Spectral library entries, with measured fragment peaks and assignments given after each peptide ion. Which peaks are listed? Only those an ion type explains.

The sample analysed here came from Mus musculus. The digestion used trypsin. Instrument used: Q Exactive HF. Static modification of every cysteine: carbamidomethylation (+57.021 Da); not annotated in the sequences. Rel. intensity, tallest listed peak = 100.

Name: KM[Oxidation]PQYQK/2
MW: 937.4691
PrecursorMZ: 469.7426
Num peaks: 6
70.066 14 P immonium
136.076 100 Y immonium
147.113 21 y1
258.145 11 y2-17
438.236 14 y3
663.349 11 y5
Match probability: 95%